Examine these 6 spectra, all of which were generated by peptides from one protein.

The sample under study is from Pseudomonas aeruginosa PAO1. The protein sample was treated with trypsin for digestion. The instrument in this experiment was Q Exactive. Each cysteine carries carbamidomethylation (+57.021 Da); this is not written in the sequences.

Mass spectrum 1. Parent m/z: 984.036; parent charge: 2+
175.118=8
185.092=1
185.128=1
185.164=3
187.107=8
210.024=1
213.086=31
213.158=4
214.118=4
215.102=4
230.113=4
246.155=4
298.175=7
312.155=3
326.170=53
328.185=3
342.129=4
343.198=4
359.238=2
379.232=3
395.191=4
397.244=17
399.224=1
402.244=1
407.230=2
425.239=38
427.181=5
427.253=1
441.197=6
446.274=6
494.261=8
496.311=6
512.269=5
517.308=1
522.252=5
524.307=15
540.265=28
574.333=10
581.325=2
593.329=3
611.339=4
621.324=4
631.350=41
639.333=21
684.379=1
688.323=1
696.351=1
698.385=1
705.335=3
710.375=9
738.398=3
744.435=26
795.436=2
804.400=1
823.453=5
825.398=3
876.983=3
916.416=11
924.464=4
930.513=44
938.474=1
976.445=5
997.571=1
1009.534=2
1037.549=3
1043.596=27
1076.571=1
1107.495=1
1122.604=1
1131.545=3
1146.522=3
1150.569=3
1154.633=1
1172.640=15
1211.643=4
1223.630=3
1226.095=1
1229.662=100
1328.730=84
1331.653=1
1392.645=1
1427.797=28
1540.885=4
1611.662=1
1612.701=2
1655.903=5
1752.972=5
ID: DVPDLVVGELWIGGASLAR (0.99)
Peak annotations: 175.118: y1, 185.092: internal PD-CO, 185.128: internal LA, 185.164: internal LV-CO, 187.107: a2, 213.086: internal PD, 213.158: internal LV, 215.102: b2, 246.155: y2, 312.155: b3, 326.170: internal PDL, 328.185: internal DLV, 343.198: internal ASLA, 359.238: y3, 399.224: internal VGEL, 425.239: internal VPDL, 427.181: b4, 427.253: internal DLVV, 446.274: y4, 512.269: a5, 517.308: y5, 522.252: b5-H2O, 524.307: internal PDLVV, 540.265: b5, 574.333: y6, 581.325: internal PDLVVG, 611.339: a6, 621.324: b6-H2O, 631.350: y7, 639.333: b6, 738.398: b7, 744.435: y8, 876.983: y17(2+), 924.464: b9, 930.513: y9, 1037.549: b10, 1043.596: y10, 1154.633: y11-H2O, 1172.640: y11, 1211.643: y12-H2O, 1223.630: b11, 1229.662: y12, 1328.730: y13, 1427.797: y14, 1540.885: y15, 1655.903: y16, 1752.972: y17
Likely interfering peptide: AAALGACGIHEVPGGHFDCLGEALAQSLSKPMPEEASR (4+, m/z 984.22): 214.118: b3, 688.323: y6, 916.416: y8, 1131.545: y10, 1150.569: b12, 1331.653: y12

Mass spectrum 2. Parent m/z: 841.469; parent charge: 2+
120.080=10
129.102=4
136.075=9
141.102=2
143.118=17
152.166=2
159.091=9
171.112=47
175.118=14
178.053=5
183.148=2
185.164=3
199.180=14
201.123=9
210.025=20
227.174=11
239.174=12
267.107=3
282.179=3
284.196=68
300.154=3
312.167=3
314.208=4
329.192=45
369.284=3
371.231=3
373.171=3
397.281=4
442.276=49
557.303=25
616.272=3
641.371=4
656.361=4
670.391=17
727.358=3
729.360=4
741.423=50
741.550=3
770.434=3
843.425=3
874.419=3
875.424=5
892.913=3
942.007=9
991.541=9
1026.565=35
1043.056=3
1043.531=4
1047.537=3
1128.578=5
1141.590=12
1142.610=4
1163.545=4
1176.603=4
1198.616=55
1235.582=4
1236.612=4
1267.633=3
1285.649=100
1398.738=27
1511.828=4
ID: AVLLSGDWVALDLPGR (0.99)
Peak annotations: 143.118: a2, 159.091: imm. W, 171.112: b2, 175.118: y1, 199.180: internal LL-CO, 201.123: internal LS, 227.174: internal LL, 284.196: b3, 300.154: internal ALD, 312.167: y3-NH3, 314.208: internal LLS, 329.192: y3, 369.284: a4, 373.171: internal LSGD, 397.281: b4, 442.276: y4, 557.303: y5, 656.361: b7, 670.391: y6, 741.423: y7, 1026.565: y9, 1141.590: y10, 1198.616: y11, 1267.633: y12-H2O, 1285.649: y12, 1398.738: y13, 1511.828: y14

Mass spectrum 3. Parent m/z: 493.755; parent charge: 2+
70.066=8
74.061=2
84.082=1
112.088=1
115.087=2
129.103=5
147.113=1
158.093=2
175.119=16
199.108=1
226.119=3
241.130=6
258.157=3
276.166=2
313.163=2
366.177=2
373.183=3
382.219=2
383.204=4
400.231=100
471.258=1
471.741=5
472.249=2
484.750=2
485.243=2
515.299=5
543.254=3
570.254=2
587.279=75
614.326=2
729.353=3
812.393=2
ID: TRDVDPQR (0.99)
Peak annotations: 70.066: imm. P, 74.061: a1, 112.088: imm. R-NH3, 158.093: y1-NH3, 175.119: y1, 226.119: internal PQ, 241.130: b2-NH3, 258.157: b2, 373.183: b3, 382.219: y3-H2O, 383.204: y3-NH3, 400.231: y3, 472.249: b4, 484.750: prec-H2O(2+), 485.243: prec-NH3(2+), 570.254: b5-NH3, 587.279: b5, 614.326: y5, 729.353: y6, 812.393: b7

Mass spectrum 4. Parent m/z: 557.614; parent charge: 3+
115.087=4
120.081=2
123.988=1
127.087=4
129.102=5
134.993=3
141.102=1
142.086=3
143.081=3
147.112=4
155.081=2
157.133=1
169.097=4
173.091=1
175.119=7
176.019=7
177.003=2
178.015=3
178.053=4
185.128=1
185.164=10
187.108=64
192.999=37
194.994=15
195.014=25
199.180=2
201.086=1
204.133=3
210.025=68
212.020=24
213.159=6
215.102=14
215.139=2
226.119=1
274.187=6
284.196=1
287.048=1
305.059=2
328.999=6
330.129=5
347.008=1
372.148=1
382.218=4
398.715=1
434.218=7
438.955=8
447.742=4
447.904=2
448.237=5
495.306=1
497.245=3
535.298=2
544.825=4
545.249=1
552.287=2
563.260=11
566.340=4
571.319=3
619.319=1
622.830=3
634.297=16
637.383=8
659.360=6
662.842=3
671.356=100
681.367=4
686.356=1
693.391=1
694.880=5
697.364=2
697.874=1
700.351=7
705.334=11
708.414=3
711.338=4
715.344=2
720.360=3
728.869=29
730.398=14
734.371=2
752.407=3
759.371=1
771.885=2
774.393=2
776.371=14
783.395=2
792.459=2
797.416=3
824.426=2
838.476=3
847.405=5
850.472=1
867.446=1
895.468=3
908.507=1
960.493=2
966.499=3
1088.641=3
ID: DVDPQRLAAAAECVR (0.99)
Peak annotations: 115.087: internal AA-CO, 143.081: internal AA, 157.133: internal LA-CO, 173.091: internal AE-CO, 175.119: y1, 185.128: internal LA, 187.108: a2, 201.086: internal AE, 215.102: b2, 226.119: internal PQ, 274.187: y2, 330.129: b3, 382.218: internal PQR, 434.218: y3, 447.904: y12(3+), 448.237: b8(2+), 495.306: internal PQRL, 497.245: internal DPQR, 545.249: y4-H2O, 563.260: y4, 566.340: internal PQRLA, 622.830: y11(2+), 634.297: y5, 662.842: y12-NH3(2+), 671.356: y12(2+), 705.334: y6, 711.338: b6, 720.360: y13-NH3(2+), 728.869: y13(2+), 776.371: y7, 824.426: b7, 847.405: y8, 895.468: b8, 960.493: y9, 966.499: b9

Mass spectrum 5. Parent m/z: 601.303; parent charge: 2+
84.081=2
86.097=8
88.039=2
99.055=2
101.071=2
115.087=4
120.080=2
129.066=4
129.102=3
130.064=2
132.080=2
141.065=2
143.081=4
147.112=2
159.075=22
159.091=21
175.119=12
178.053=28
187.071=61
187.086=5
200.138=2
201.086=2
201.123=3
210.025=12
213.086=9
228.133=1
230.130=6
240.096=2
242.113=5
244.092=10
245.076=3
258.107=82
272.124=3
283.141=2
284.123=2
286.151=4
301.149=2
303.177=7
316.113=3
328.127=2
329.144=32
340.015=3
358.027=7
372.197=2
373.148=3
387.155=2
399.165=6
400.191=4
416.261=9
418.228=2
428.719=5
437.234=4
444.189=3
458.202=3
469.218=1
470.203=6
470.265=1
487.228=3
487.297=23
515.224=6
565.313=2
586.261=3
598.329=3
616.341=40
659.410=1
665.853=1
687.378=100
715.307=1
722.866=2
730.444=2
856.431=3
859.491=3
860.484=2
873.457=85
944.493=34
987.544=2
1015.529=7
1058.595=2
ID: DAAAWAEAIQR (0.99)
Peak annotations: 86.097: imm. L/I, 88.039: a1, 101.071: imm. Q, 115.087: internal AA-CO, 143.081: internal AA, 159.075: a2, 159.091: imm. W, 175.119: y1, 187.071: b2, 201.086: internal AE, 240.096: b3-H2O, 258.107: b3, 272.124: internal AEA, 286.151: y2-NH3, 301.149: a4, 303.177: y2, 329.144: b4, 416.261: y3, 428.719: y7-NH3(2+), 437.234: y7(2+), 458.202: internal AWAE, 487.228: a5, 487.297: y4, 515.224: b5, 586.261: b6, 598.329: y5-H2O, 616.341: y5, 687.378: y6, 715.307: b7, 856.431: y7-NH3, 873.457: y7, 944.493: y8, 1015.529: y9
Likely interfering peptide: AGDLDEAAAQEALKAAEK (3+, m/z 600.97): 129.066: b2, 147.112: y1, 244.092: b3, 418.228: y4, 659.410: y6, 730.444: y7, 859.491: y8, 987.544: y9

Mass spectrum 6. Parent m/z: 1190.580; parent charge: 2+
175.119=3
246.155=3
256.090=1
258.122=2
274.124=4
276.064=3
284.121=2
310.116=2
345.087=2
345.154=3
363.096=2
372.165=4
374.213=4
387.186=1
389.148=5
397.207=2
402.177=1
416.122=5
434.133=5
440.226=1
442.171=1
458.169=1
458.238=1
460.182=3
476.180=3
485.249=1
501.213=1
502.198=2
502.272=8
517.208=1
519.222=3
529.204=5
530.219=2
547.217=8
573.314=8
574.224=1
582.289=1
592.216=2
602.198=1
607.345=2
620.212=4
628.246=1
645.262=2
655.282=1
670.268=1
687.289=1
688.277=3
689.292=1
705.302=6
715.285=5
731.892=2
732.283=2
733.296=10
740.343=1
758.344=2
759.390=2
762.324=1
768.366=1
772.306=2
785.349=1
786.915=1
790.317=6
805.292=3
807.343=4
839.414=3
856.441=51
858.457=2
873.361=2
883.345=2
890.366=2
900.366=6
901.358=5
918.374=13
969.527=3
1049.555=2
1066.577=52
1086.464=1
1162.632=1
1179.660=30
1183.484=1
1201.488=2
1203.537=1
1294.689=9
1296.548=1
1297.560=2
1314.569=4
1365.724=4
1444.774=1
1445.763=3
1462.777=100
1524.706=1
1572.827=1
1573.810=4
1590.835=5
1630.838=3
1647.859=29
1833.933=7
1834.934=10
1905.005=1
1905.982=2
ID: LCDSAWGQPADLPLPWAQQAR (0.99)
Peak annotations: 175.119: y1, 246.155: y2, 258.122: internal AW, 274.124: b2, 276.064: internal CD, 284.121: internal PAD, 345.087: internal CDS-H2O, 345.154: internal SAW, 363.096: internal CDS, 372.165: internal WGQ, 374.213: y3, 389.148: b3, 397.207: internal PADL, 402.177: internal SAWG, 434.133: internal CDSA, 458.169: b4-H2O, 460.182: internal DSAW, 476.180: b4, 485.249: y4-NH3, 502.272: y4, 519.222: a5, 529.204: b5-H2O, 547.217: b5, 573.314: y5, 607.345: internal PADLPL, 705.302: a6, 715.285: b6-H2O, 731.892: y13(2+), 733.296: b6, 759.390: y6, 762.324: a7, 772.306: b7-H2O, 786.915: y14-H2O(2+), 790.317: b7, 839.414: y7-NH3, 856.441: y7, 900.366: b8-H2O, 918.374: b8, 969.527: y8, 1049.555: y9-NH3, 1066.577: y9, 1086.464: b10, 1162.632: y10-NH3, 1179.660: y10, 1183.484: b11-H2O, 1201.488: b11, 1294.689: y11, 1297.560: b12-NH3, 1314.569: b12, 1365.724: y12, 1444.774: y13-H2O, 1445.763: y13-NH3, 1462.777: y13, 1524.706: b14, 1572.827: y14-H2O, 1573.810: y14-NH3, 1590.835: y14, 1630.838: y15-NH3, 1647.859: y15, 1833.933: y16, 1834.934: y16 isotope

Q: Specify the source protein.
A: Pyochelin synthetase PchE (pchE, G3XCV2).

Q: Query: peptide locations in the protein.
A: TRDVDPQR (137-144), DVDPQRLAAAAECVR (139-153), LCDSAWGQPADLPLPWAQQAR (520-540), DAAAWAEAIQR (768-778), AVLLSGDWVALDLPGR (809-824), DVPDLVVGELWIGGASLAR (883-901).

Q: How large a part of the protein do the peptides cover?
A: The sequence coverage is 84 of 1438 residues, equal to 6%.